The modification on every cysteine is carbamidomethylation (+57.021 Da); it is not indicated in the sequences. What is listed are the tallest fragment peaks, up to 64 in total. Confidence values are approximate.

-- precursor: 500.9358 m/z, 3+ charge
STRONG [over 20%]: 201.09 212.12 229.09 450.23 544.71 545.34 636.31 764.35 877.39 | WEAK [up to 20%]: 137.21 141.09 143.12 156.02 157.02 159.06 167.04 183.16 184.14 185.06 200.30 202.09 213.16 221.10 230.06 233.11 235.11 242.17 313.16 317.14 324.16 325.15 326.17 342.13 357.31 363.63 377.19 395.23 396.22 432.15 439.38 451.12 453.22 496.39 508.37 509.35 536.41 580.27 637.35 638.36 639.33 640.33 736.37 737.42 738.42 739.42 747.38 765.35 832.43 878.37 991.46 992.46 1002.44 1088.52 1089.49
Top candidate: DILAPNLQWHAGR[Label:13C(6)15N(4)]
Match confidence: 99%
Close rivals: nothing close
Modifications: a heavy SILAC label on R13 | Molecular formula: C61[13C]6H103N17[15N]4O18 | Mass error: -1.1 ppm | Share of listed intensity explained: 62% | Backbone bonds with an ion: 11 of 12 | Protein: Dynein axonemal assembly factor 5 (DNAAF5, Q86Y56) | Position in protein: 656-668 | Species: Homo sapiens
Peak assignments: 185.06: y1 | 242.17: y2 | 313.16: y3 | 450.23: y4 | 636.31: y5 | 764.35: y6 | 877.39: y7 | 439.38: y7++ | 991.46: y8 | 496.39: y8++ | 1088.52: y9 | 544.71: y9++ | 580.27: y10++ | 229.09: b2 | 342.13: b3 | 737.42: b7 | 167.04: y1-H2O | 432.15: y4-H2O | 324.16: b3-H2O | 395.23: b4-H2O | 201.09: a2 | 159.06: imm. W | 451.12: y4 isotope | 637.35: y5 isotope | 765.35: y6 isotope | 878.37: y7 isotope | 992.46: y8 isotope | 1089.49: y9 isotope

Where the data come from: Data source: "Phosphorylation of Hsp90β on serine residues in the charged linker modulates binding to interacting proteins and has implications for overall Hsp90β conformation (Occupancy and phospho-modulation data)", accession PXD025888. The sample was taken from Homo sapiens. For these measurements the instrument was Orbitrap Fusion. Fragment tolerance: 0.5 m/z.